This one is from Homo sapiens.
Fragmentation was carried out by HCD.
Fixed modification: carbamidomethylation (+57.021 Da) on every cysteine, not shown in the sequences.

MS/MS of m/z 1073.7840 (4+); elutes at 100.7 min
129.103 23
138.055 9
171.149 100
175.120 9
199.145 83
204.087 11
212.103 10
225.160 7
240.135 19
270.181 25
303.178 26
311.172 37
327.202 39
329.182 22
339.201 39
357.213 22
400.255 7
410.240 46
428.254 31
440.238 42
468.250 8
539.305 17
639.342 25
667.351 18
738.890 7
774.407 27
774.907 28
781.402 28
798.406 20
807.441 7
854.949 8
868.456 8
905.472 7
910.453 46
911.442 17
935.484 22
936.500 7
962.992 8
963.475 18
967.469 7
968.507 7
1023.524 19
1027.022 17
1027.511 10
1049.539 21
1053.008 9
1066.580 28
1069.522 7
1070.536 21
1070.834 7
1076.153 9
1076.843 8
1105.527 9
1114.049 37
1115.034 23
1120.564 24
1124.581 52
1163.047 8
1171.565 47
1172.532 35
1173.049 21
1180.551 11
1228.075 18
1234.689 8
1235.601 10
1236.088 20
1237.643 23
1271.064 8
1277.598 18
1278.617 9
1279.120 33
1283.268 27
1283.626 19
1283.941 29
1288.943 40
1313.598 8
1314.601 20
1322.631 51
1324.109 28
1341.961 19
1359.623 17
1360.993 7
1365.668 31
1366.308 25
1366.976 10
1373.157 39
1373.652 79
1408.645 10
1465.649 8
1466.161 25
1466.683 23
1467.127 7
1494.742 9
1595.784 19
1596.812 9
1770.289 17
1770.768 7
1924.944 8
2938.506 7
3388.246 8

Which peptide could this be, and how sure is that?
1. VVASAPTKPQSPAQNATSSQDSSQDTLTEQITLENQVHQR - 99%

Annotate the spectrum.
a2: 171.15
y1: 175.12
b2: 199.15
b3: 270.18
y2: 303.18
PTK internal: 327.20
VASA internal: 329.18
b4-H2O: 339.20
b4: 357.21
a5: 400.26
b5-H2O: 410.24
b5: 428.25
y3: 440.24
y4: 539.31
PTKPQS internal: 639.34
y5: 667.35
b15 2+: 738.89
b16 2+: 774.41
b16 2+ isotope: 774.91
y6: 781.40
y13 2+: 798.41
y14 2+: 854.95
b18 2+: 868.46
y15 2+: 905.47
y7: 910.45
y16 2+: 962.99
b20-NH3 2+: 967.47
y8: 1023.52
y17 2+: 1027.02
b11: 1066.58
prec-NH3 4+: 1069.52
y18 2+: 1070.54
y19-NH3 2+: 1105.53
y19 2+: 1114.05
b23 2+: 1120.56
y9: 1124.58
y20-NH3 2+: 1163.05
y20 2+: 1171.57
b13: 1234.69
y21 2+: 1235.60
y10: 1237.64
y22 2+: 1279.12
b26-H2O 2+: 1283.63
y35 3+: 1288.94
y23-H2O 2+: 1313.60
y23 2+: 1322.63
y24 2+: 1373.16
y24 2+ isotope: 1373.65
y25 2+: 1408.65
y12: 1494.74
y13: 1595.78
y16: 1924.94

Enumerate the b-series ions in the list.
b2, b3, b4, b5, b11, b13, b15, b16, b18 and b23.